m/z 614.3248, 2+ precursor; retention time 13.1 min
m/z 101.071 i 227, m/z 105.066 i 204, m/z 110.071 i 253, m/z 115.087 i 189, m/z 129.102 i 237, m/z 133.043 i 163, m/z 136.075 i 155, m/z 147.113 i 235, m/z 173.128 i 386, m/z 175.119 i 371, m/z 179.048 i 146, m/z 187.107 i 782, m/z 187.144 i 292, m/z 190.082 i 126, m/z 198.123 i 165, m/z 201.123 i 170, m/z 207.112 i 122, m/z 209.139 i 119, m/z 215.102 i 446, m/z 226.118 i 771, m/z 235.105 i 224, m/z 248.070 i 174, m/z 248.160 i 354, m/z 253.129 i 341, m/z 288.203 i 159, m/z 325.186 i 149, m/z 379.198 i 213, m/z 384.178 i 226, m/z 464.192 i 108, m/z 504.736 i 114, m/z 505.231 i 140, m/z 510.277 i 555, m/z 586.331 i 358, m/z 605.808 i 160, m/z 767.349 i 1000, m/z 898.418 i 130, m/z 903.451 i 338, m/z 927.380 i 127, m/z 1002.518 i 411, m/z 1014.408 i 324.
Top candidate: PQVTEEQIQR
Estimated confidence: 0.35
Alternative assignments: something else (prob. 0.65)
Observed mass: 1226.635 Da
Ions assigned:
101.07: immonium Q
175.12: y1
198.12: a2
226.12: b2
325.19: b3
605.81: parent-NH3++
903.45: y7
1002.52: y8

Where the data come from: The sample was prepared from Arabidopsis thaliana. The study looks for proteins that interact with QQS in Arabidopsis anthers at flower stages 12-15. Anthers from plants overexpressing tagged QQS (35S:QQS-Flag or 35S:QQS-GFP) and from wild type were immunoprecipitated with anti-FLAG or anti-GFP and analysed by MS. Wild type serves as the background control for each tag. Cleavage enzyme: trypsin. Tandem mass spectra were obtained on LTQ by means of HCD fragmentation.